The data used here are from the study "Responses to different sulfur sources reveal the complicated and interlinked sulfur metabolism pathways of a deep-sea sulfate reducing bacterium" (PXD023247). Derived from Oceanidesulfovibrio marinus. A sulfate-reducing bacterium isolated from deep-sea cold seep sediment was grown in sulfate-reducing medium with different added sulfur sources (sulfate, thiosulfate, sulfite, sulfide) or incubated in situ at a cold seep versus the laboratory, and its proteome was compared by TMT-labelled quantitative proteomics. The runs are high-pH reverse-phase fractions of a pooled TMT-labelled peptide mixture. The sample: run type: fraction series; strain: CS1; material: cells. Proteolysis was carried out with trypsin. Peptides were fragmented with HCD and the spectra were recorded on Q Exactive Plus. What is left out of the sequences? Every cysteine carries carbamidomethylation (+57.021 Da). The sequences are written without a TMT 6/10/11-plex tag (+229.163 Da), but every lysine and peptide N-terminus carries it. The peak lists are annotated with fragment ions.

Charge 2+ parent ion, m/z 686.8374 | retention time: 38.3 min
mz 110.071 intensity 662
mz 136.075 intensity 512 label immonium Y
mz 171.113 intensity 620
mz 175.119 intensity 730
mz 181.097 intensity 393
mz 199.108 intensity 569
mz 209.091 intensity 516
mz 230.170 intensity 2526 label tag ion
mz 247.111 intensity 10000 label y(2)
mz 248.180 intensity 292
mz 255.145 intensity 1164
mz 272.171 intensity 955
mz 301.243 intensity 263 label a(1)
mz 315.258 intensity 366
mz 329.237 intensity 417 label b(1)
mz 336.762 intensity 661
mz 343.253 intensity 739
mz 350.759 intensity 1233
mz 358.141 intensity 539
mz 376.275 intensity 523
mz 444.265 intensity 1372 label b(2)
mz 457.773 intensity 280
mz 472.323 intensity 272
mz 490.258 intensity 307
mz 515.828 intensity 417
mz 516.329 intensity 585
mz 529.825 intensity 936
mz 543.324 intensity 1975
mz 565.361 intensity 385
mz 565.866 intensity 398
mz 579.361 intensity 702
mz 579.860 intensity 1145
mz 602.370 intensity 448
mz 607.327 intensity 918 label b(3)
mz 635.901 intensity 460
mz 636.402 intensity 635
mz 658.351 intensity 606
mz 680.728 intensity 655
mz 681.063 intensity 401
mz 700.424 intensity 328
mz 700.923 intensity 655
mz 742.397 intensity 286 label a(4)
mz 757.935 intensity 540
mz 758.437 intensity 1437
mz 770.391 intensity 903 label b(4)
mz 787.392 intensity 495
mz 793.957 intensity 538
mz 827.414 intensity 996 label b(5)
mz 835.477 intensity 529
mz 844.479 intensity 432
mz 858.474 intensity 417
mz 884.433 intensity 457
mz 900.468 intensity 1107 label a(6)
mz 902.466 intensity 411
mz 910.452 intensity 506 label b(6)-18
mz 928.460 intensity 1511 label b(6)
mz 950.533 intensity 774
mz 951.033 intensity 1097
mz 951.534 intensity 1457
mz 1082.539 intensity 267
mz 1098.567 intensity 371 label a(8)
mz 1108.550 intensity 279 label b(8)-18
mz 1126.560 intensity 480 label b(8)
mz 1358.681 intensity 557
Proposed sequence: VDYYGTPTPM
Certainty: 0.99
Molecular formula: C60[13C]4H94N11[15N]O19S
Calculated mass: 1371.6583 Da
Mass error: +1.4 ppm
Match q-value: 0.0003
From protein: Ribosome-recycling factor (frr, A0A6P1ZM55)
Position in protein: 41-50
Taxon: Oceanidesulfovibrio marinus
Peptide ends: one end was not made by the enzyme